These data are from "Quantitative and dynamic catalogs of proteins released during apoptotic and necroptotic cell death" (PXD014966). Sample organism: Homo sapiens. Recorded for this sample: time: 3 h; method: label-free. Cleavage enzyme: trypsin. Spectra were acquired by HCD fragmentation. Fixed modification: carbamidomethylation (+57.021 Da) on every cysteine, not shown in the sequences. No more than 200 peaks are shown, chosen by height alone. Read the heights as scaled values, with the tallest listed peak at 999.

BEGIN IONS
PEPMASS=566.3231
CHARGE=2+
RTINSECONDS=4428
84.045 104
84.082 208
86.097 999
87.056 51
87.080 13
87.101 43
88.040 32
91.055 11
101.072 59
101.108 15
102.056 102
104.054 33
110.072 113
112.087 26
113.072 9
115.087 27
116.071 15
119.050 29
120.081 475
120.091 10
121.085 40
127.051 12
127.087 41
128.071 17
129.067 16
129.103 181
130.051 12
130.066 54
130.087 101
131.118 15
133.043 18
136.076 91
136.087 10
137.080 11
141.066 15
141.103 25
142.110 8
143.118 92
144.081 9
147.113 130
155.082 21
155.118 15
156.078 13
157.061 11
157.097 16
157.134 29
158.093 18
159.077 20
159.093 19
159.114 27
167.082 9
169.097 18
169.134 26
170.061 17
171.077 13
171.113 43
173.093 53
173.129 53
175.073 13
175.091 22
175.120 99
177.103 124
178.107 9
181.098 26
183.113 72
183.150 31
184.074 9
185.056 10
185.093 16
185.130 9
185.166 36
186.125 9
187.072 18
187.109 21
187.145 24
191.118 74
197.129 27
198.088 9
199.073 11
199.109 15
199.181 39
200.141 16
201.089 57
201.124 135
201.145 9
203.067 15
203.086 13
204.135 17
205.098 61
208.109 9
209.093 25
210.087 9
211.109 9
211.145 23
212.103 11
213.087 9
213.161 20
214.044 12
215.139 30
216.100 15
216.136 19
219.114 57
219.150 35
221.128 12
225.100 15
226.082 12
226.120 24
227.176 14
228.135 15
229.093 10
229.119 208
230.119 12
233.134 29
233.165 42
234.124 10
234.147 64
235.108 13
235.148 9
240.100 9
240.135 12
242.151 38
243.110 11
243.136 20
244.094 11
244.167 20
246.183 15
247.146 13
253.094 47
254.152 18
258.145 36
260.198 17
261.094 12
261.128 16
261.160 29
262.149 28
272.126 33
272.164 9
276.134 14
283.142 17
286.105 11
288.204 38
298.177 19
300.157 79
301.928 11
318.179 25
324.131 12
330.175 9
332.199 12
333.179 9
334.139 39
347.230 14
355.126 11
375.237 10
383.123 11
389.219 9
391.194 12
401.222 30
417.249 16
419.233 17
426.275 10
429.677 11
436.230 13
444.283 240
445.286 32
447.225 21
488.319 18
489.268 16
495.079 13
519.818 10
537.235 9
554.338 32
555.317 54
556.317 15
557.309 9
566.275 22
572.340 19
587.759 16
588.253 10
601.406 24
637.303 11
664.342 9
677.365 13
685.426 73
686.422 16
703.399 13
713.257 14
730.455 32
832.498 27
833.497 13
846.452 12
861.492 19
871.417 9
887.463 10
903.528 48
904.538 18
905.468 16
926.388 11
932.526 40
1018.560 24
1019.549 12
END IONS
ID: LDAFLQPLSK
Probability correct: 99%
Other contenders: n/a
PTMs: none | Calculated monoisotopic mass: 1130.6336 Da | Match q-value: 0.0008 | From protein: DNA mismatch repair protein Mlh1 (MLH1, P40692) | Location: 393-402
Identified fragments: 84.045 is imm Q-NH3, 84.082 is imm K-NH3, 86.097 is imm L/I, 87.101 is imm L/I 13C, 88.040 is imm D, 101.072 is imm Q, 101.108 is imm K, 120.081 is imm F, 121.085 is imm F 13C, 129.103 is y1-H2O+, 130.087 is y1-NH3+, 147.113 is y1+, 159.077 is int(DA-CO), 183.150 is int(PL-CO), 187.072 is int(DA), 191.118 is int(AF-CO), 201.124 is a2+, 211.109 is b2-H2O+, 211.145 is int(PL), 216.136 is y2-H2O+, 219.114 is int(AF), 226.120 is int(QP), 229.119 is b2+, 233.165 is int(FL-CO), 234.147 is y2+, 235.148 is y2+ 13C, 242.151 is int(LQ), 261.160 is int(FL), 272.164 is a3+, 298.177 is int(PLS), 300.157 is b3+, 332.199 is int(AFL), 334.139 is int(DAF), 347.230 is y3+, 389.219 is int(FLQ), 419.233 is a4+, 426.275 is y4-H2O+, 444.283 is y4+, 445.286 is y4+ 13C, 447.225 is b4+, 555.317 is y5-NH3+, 556.317 is y5-NH3+ 13C, 572.340 is y5+, 685.426 is y6+, 832.498 is y7+, 833.497 is y7+ 13C, 903.528 is y8+, 904.538 is y8+ 13C, 1018.560 is y9+